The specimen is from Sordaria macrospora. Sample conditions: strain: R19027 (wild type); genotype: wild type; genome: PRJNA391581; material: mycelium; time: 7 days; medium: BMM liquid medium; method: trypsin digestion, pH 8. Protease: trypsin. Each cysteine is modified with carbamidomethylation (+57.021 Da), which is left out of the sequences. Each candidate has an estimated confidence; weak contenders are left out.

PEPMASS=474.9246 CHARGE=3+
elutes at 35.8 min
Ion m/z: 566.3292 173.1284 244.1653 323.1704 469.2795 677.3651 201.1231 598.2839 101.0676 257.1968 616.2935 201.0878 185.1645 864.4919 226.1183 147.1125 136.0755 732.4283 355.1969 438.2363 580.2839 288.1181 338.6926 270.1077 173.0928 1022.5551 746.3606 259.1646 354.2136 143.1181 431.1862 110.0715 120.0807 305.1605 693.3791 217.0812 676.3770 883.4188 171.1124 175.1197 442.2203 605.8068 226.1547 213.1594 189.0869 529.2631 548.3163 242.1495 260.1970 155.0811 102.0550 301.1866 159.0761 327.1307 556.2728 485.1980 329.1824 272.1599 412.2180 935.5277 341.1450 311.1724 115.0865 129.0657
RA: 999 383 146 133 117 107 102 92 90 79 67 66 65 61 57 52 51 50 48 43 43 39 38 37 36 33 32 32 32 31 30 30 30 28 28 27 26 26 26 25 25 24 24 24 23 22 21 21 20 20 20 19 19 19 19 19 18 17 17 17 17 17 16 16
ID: SIAESAGLQPPQPK (0.99)
Elemental formula: C62H103N17O21
Monoisotopic mass: 1421.7514 Da
Error: +0.4 ppm
Matched intensity: 73%
Protein's organism: Sordaria macrospora
Residues whose order the peaks leave open: S1-I2, L8-Q9, P11-Q12
Ions assigned: immonium E 102.06 | int AG 129.07 | int GL-CO 143.12 | y1 147.11 | int SA 159.08 | int GL 171.11 | int AE-CO 173.09 | a2 173.13 | int ES-CO 189.09 | int AE 201.09 | b2 201.12 | int ES 217.08 | int QP 226.12 | y2-H2O 226.15 | int LQ 242.15 | y2 244.17 | int AES-H2O 270.11 | b3 272.16 | int AES 288.12 | int QPP 323.17 | int SAGL 329.18 | y3-H2O 354.21 | y3-NH3 355.20 | y4 469.28 | y5 566.33 | b7-H2O 598.28 | b7 616.29 | y6-NH3 677.37 | y8 864.49 | y9 935.53 | y10 1022.56